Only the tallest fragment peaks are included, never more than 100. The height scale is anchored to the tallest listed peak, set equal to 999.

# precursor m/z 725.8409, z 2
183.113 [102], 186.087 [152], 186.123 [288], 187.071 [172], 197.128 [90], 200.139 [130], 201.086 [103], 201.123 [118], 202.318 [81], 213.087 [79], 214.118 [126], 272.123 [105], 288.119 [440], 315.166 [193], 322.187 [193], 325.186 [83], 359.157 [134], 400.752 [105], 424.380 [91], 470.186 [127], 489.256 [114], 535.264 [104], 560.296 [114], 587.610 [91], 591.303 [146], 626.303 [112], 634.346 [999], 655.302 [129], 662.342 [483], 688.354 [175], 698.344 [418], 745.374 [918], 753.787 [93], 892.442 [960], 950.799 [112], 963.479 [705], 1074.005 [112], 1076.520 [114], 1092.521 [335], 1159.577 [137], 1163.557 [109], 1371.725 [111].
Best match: TADAEAFGGAAWQR
Reliability: secure, 99%
Competing matches: none in contention
PTMs: none | Molecular formula: C63H91N19O21 | Bond coverage: 8 of 13 | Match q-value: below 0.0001 | Precursor neutral mass: 1449.667 Da
Annotation:
y3 489.256
y4 560.296
y6 688.354
y7 745.374
y8 892.442
y9 963.479
y10 1092.521
y11 1163.557
b3 288.119
b4 359.157
b5-H2O 470.186
int. GGA 186.087
int. AD 187.071
int. AE 201.086
int. AEA 272.123

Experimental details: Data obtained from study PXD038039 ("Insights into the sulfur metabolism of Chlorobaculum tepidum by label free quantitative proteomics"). Species sampled: Chlorobaculum tepidum TLS. Experimental condition: material: whole cell lysate; time: 20 hours post incubation. The proteins had been digested by trypsin. The technique used to fragment the peptides was HCD.